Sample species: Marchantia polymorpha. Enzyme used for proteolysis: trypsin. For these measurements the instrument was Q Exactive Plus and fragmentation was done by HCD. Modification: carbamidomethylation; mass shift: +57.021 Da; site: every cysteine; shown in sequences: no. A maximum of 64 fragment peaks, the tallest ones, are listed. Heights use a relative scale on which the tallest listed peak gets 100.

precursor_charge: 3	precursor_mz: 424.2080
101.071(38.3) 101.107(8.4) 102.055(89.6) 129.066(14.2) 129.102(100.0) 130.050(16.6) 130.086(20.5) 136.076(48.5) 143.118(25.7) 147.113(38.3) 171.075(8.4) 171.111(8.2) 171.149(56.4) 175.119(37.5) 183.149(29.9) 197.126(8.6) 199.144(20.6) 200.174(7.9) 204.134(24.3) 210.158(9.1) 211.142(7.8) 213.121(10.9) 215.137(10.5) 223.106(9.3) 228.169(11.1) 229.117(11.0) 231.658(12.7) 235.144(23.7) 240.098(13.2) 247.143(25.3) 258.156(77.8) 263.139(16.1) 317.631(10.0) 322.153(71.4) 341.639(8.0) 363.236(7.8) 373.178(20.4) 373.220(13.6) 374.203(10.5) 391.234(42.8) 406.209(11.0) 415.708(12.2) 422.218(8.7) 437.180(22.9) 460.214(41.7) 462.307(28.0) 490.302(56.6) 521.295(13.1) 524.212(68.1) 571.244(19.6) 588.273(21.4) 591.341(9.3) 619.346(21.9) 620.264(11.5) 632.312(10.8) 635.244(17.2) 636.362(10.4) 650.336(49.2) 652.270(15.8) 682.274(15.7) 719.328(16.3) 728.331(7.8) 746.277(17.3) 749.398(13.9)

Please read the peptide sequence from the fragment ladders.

Precursor m/z 424.2080 at 3+ works out to 1269.602 Da neutral mass.

y-ion ladder, read starting at the C-terminus, from H2O plus a proton (19.018):
y1 175.119: +156.101 = R
y2 322.153: +147.034 = M(+15.99)
y3 437.180: +115.027 = D
y4 524.212: +87.032 = S
y5 652.270: +128.058 = Q
Subtracting the last y ion from MH+: 618.34 = an unread stretch

b series, read from the N-terminus, beginning at a proton (1.007):
b2 228.169: +227.162 = possibly K + V
b3 391.234: +163.065 = Y
b4 490.302: +99.068 = V
b5 619.346: +129.044 = E

Reading, N- to C-terminus: <gap 227.162>YVEQSDM[Oxidation]R (unresolved stretches are given as masses).

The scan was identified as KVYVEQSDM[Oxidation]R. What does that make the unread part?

KV accounts for the 227.162 gap (calc. 227.163).
Whole peptide: calculated 1269.602 Da, measured 1269.602.

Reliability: very strong, 99%
Fragment ions: 175.119: y1, 322.153: y2, 437.180: y3, 524.212: y4, 652.270: y5, 228.169: b2, 391.234: b3, 490.302: b4, 619.346: b5, 374.203: b6^2, 258.156: y2-CH4SO, 460.214: y4-CH4SO, 588.273: y5-CH4SO, 635.244: y5-NH3, 317.631: y5-H2O^2, 210.158: b2-H2O, 211.142: b2-NH3, 373.220: b3-H2O, 101.107: a1, 200.174: a2, 363.236: a3, 462.307: a4, 101.071: immonium Q, 102.055: immonium E, 136.076: immonium Y